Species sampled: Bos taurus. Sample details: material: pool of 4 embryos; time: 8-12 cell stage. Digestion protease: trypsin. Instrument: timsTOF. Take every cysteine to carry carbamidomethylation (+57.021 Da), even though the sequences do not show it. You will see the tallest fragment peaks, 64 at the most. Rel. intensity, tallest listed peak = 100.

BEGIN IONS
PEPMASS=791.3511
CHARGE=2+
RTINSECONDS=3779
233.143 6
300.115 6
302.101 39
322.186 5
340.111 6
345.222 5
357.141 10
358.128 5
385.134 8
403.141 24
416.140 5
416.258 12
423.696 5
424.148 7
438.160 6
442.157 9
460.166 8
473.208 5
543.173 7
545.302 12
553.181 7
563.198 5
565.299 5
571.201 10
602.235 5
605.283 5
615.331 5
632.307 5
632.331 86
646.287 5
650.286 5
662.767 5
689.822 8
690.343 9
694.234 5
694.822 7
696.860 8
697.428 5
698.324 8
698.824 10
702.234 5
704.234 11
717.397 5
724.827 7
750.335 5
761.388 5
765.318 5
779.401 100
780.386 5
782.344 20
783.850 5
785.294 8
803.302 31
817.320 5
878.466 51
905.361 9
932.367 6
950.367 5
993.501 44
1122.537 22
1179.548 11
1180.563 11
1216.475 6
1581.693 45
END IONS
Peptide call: GEDTGEDVFSEALGR (very high)
PTMs: none; Calculated mass: 1580.6954 Da; Share of listed intensity explained: 72%; Backbone bonds with an ion: 11 of 14; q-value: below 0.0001
Annotated peaks:
b3: 302.101
y3: 345.222
b4-H2O: 385.134
b4: 403.141
y4: 416.258
b5-H2O: 442.157
b5: 460.166
y5: 545.302
b6-H2O: 571.201
y6: 632.331
y13++: 698.324
y13++ isotope: 698.824
b7: 704.234
y7-H2O: 761.388
y7: 779.401
p-H2O++: 782.344
b8-H2O: 785.294
b8: 803.302
y8: 878.466
b9-H2O: 932.367
b9: 950.367
y9: 993.501
y10: 1122.537
y11: 1179.548
p: 1581.693